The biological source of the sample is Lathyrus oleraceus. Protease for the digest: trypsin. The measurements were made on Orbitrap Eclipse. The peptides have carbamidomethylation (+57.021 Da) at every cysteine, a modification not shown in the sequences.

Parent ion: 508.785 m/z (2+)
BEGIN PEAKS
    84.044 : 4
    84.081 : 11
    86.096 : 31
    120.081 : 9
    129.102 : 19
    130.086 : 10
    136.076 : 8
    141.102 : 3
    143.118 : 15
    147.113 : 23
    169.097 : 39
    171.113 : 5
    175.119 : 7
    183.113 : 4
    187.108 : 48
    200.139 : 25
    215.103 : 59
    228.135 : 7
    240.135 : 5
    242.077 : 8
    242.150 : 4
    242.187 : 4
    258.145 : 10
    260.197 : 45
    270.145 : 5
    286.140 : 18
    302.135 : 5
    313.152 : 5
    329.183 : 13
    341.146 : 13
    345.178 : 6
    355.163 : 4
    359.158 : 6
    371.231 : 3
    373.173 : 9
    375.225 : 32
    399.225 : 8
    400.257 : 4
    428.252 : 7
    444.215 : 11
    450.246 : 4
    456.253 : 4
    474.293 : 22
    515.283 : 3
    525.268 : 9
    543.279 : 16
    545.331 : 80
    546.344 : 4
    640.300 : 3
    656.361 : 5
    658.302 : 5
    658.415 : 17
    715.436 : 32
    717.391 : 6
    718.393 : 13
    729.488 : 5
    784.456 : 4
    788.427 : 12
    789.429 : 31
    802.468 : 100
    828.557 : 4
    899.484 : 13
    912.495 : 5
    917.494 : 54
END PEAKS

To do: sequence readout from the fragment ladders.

Neutral mass 1015.555 Da (precursor m/z 508.785, 2+).

y-ion ladder, read starting at the C-terminus, from H2O plus a proton (19.018):
y1 147.113: +128.095 = K
y2 260.197: +113.084 = L/I
y3 375.225: +115.028 = D
y4 474.293: +99.068 = V
y5 545.331: +71.038 = A
y6 658.415: +113.084 = L/I
y7 715.436: +57.021 = G
y8 802.468: +87.032 = S
y9 917.494: +115.026 = D
Intact peptide (MH+) less the final y ion: 99.07 = V

b-ion series, N-terminus onward, starting at 1.007 (a proton):
b2 215.103: +214.096 = tentatively D + V, order unknown
b3 302.135: +87.032 = S
b4 359.158: +57.023 = G
b6 543.279: +184.121 = tentatively A + L/I, order unknown

We match the spectrum to VDSGIAVDLK, calculated mass 1015.555 Da. The mass differences alone cannot distinguish L from I.

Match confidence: 0.99
Peak assignments: 84.081 imm(K-NH3); 86.096 imm(L/I); 129.102 y1-H2O; 130.086 y1-NH3; 143.118 internal GI-CO; 147.113 y1; 171.113 internal GI; 187.108 a2; 215.103 b2; 240.135 internal SGI-H2O; 242.150 internal GIA; 242.187 y2-H2O; 258.145 internal SGI; 260.197 y2; 286.140 internal AVD; 302.135 b3; 329.183 internal SGIA; 341.146 b4-H2O; 359.158 b4; 373.173 internal DSGI; 375.225 y3; 399.225 internal IAVD; 450.246 y9-H2O²⁺; 474.293 y4; 515.283 a6; 525.268 b6-H2O; 543.279 b6; 545.331 y5; 658.415 y6; 715.436 y7; 784.456 y8-H2O; 802.468 y8; 899.484 y9-H2O; 917.494 y9